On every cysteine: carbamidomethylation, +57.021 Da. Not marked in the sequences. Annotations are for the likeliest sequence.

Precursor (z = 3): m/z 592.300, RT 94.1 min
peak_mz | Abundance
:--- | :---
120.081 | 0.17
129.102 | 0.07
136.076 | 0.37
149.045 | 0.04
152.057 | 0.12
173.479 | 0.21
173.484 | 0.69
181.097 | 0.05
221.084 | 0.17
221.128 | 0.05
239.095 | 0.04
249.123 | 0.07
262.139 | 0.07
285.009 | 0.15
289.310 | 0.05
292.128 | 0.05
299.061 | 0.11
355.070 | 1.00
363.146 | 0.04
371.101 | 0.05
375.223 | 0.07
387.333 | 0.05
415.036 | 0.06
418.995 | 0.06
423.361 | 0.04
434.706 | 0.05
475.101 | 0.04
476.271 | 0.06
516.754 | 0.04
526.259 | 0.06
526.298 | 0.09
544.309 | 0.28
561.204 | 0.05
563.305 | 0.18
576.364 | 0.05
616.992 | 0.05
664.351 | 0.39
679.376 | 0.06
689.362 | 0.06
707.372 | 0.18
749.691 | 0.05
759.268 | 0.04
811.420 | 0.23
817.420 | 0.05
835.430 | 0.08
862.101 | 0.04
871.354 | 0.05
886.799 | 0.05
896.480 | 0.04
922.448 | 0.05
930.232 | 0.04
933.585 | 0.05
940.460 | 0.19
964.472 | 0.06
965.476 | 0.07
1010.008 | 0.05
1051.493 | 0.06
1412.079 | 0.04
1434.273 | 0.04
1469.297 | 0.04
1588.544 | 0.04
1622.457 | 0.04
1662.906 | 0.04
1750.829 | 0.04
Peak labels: {"262.139": "y2+", "375.223": "y3+", "476.271": "y4+", "563.305": "y5+", "664.351": "y6+", "811.420": "y7+", "940.460": "y8+", "544.309": "b5+", "707.372": "b6+", "835.430": "b7+", "964.472": "b8+", "129.102": "y1-H2O+", "922.448": "y8-H2O+", "1051.493": "y9-NH3+", "526.298": "b5-H2O+", "689.362": "b6-H2O+", "817.420": "b7-H2O+", "679.376": "a6+", "120.081": "Imm-F", "136.076": "Imm-Y", "965.476": "b8+ 13C"}
Peptide call: KSQSLYQEFTSTLDK (confident, 99%)
Modifications: none
Elemental formula: C78H123N19O28
Calculated mass: 1773.8785 Da
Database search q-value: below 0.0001
Taxon: Chlamydomonas reinhardtii
Neutral mass: 1773.878 Da
Residues the ladder does not order: K1-L5, D14-K15

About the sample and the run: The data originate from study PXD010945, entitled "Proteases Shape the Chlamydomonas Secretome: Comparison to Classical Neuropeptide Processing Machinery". The origin of the sample is Chlamydomonas reinhardtii. Sample conditions: material: soluble secretome of mating gametes; extract: SDS-PAGE gel slice, tryptic digest. The proteins had been digested by trypsin. The measurements used Orbitrap Fusion as the mass spectrometer and HCD for fragmentation.